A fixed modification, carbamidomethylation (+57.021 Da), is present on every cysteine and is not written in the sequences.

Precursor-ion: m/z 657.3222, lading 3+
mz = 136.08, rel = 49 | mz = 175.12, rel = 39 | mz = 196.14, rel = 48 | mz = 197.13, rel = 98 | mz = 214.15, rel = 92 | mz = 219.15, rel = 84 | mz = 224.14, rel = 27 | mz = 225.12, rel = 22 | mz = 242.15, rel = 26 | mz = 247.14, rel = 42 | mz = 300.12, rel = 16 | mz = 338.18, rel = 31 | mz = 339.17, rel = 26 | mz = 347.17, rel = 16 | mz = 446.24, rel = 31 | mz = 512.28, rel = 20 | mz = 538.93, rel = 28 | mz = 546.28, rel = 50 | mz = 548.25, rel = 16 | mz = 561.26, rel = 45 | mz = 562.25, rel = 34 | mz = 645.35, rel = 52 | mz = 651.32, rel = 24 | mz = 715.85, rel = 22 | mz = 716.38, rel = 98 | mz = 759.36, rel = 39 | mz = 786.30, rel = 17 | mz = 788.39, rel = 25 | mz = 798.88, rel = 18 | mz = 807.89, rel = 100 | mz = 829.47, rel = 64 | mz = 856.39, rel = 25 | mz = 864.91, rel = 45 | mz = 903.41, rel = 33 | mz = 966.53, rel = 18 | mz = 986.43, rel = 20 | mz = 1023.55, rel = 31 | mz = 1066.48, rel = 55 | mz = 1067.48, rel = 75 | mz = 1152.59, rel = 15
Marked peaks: 175.12 (y1 +R) | 546.28 (y4 +SHF) | 645.35 (y5 +V) | 716.38 (y6 +A) | 829.47 (y7 +L) | 966.53 (y8 +H) | 1023.55 (y9 +G) | 512.28 (y9^2) | 1152.59 (y10 +E) | 715.85 (y12^2 +DY) | 759.36 (y13^2 +S) | 807.89 (y14^2 +P) | 538.93 (y14^3) | 864.91 (y15^2 +N) | 242.15 (b2 +QI) | 798.88 (y14-H2O^2) | 856.39 (y15-NH3^2) | 224.14 (b2-H2O) | 225.12 (b2-NH3) | 338.18 (b3-H2O) | 339.17 (b3-NH3) | 986.43 (b9-H2O) | 214.15 (a2) | 651.32 (parent-H2O^3) | 300.12 (internal-PSD) | 136.08 (immonium Y)
Possible identities: {"QINPSDYEGHLAVSHFR": "firm"}
Calculated mass: 1968.9442 Da | Precursor error: +0.3 ppm | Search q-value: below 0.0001 | Protein: Heat shock protein HSP 90-alpha (QR46_4218, A0A132NNY9) | Organism: Giardia duodenalis | Stretches of unproven order: Q1-I2, D6-Y7, S14-F16
Apparently also in the isolation window: VFYDNIDVGDR [z=2] - 247.14 (b2) | 347.17 (y3) | 446.24 (y4) | 561.26 (y5) | 788.39 (y7) | 903.41 (y8) | 1066.48 (y9)

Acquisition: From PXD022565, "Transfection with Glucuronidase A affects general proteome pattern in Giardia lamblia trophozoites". Derived from Giardia duodenalis assemblage B. Recorded for this sample: strain: WBC6; material: trophozoites; genotype: wild type (untransfected); medium: modified TYI-S-33. Enzyme used for proteolysis: trypsin. Fragmentation was carried out by HCD, with Q Exactive HF as the instrument.